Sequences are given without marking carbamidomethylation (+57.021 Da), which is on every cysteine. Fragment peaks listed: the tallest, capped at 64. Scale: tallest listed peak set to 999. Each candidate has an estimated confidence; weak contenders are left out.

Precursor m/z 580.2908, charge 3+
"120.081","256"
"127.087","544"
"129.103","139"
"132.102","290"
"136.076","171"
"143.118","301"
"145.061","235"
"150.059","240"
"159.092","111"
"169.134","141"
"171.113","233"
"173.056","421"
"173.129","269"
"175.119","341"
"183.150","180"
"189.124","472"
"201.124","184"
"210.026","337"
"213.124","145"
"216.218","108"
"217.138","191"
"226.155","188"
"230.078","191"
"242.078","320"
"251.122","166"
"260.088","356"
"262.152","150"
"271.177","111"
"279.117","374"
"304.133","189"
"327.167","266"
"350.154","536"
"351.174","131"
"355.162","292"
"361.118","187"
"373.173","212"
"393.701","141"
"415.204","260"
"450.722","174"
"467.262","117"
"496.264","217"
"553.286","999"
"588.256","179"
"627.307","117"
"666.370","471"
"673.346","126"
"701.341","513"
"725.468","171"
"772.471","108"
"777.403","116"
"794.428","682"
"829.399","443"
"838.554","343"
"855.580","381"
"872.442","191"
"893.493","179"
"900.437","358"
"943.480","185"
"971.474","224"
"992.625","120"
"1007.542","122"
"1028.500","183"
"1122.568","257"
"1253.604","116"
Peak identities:
ion	m/z
y1	175.119
y2	262.152
y4	496.264
y5	553.286
y6	666.370
y7	794.428
y8	893.493
y9	1007.542
y10	1122.568
y11	1253.604
y11(2+)	627.307
b1	173.056
b2	260.088
b3	373.173
y7-NH3	777.403
b2-H2O	242.078
b3-H2O	355.162
a1	145.061
internal MDN	361.118
Plausible peptides:
- [Carbamyl]-ESILMDNVQIGPHSR - 90%
PTMs: carbamylation on the N-terminus
Error: +2.2 ppm
Intensity explained: 35%
Backbone bonds with an ion: 13 of 14

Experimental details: This one is from Candidatus Nitrospira inopinata. The protease used was trypsin. The instrument in this experiment was Q Exactive HF; ions were fragmented by HCD.